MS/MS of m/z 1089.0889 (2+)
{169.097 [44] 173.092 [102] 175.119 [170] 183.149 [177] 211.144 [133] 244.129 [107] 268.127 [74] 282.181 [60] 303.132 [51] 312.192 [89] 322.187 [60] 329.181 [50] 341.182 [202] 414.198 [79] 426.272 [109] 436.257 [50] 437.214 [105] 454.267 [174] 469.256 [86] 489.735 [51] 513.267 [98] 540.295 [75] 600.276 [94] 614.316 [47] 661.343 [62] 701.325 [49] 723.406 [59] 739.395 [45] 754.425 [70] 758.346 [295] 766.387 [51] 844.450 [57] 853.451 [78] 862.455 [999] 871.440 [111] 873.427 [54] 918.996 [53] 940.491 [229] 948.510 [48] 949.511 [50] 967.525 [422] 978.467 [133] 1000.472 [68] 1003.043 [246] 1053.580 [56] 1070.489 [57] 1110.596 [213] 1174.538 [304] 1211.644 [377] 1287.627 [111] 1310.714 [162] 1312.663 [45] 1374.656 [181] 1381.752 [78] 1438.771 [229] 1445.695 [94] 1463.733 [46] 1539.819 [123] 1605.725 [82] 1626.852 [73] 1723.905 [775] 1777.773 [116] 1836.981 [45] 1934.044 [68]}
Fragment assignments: 175.119: y1 +R | 322.187: y2 +F | 469.256: y3 +F | 540.295: y4 +A | 754.425: y6 +TL | 940.491: y8 +GE | 1053.580: y9 +L | 1110.596: y10 +G | 1211.644: y11 +T | 1310.714: y12 +V | 1381.752: y13 +A | 1438.771: y14 +G | 1539.819: y15 +T | 1626.852: y16 +S | 1723.905: y17 +P | 862.455: y17(2+) | 1836.981: y18 +L | 918.996: y18(2+) | 1934.044: y19 +P | 967.525: y19(2+) | 1003.043: y20(2+) +A | 173.092: b2 +TA | 244.129: b3 +A | 341.182: b4 +P | 454.267: b5 +L | 739.395: b8 +PST | 853.451: y17-H2O(2+) | 436.257: b5-H2O | 948.510: b11-H2O | 426.272: a5 | 169.097: internal AP | 183.149: internal PL-CO | 211.144: internal PL | 282.181: internal APL | 414.198: internal PSTGA | 513.267: internal PSTGAV | 949.511: b11-H2O isotope
Ranked matches:
1. TAAPLPSTGAVTGLGETLAFFR 99%
PTMs: none
Formula: C99H157N25O30
Error: +4.8 ppm
Explained intensity: 71%
Backbone bonds with an ion: 18 of 21
Order not shown by the fragments: T1-A2, G15-E16, T17-L18
Likely co-fragmented peptide: AGISAGDC(cam)ASLSSEIGTYFDR (2+, m/z 1089.00): 329.181: b4 | 437.214: y3 | 600.276: y4 | 701.325: y5 | 758.346: y6 | 1000.472: y8 | 1174.538: y10 | 1287.627: y11 | 1374.656: y12 | 1445.695: y13 | 1605.725: y14 | 1777.773: y16

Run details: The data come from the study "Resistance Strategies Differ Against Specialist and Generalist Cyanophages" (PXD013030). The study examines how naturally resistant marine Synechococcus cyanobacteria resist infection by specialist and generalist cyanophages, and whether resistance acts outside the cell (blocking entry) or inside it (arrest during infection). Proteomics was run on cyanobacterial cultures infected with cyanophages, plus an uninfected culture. Conditions of this sample: organism: Synechococcus; treatment: cyanophage infection. Cleavage enzyme: trypsin. MS instrument: Q Exactive | fragmentation: HCD.